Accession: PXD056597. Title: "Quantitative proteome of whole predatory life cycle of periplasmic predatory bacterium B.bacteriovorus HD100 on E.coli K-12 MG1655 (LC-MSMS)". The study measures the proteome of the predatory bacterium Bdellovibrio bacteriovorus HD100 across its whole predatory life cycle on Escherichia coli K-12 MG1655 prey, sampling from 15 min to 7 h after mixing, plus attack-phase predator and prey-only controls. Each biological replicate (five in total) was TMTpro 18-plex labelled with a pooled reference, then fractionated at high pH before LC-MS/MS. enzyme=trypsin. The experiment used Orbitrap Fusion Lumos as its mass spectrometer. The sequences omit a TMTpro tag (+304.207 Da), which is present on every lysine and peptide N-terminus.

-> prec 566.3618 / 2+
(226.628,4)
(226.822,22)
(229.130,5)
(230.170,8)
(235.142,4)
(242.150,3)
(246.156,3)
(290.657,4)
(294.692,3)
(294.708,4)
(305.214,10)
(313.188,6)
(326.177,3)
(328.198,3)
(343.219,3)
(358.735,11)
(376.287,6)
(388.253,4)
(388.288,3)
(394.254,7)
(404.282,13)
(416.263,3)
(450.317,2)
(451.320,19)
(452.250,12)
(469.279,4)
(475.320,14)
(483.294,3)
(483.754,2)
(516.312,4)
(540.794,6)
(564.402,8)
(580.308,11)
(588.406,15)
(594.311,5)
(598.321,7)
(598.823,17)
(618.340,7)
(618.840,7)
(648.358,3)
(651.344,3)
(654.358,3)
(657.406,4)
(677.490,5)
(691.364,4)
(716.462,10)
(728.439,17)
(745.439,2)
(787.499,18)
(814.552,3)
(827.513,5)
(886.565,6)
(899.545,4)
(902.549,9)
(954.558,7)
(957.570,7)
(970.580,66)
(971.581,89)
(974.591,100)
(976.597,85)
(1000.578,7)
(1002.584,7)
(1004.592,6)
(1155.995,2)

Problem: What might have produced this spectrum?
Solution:
1. VAIQAVAR (prob. 99%)

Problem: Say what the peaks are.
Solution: {"y2-17": 229.130, "y2": 246.156, "tag ion": 305.214, "y3-17": 328.198, "a1": 376.287, "b1": 404.282, "y4": 416.263, "b2": 475.320, "b3": 588.406, "y6": 657.406, "b4": 716.462, "y7": 728.439, "b5": 787.499, "b6": 886.565}

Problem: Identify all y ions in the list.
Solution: y2, y4, y6 and y7.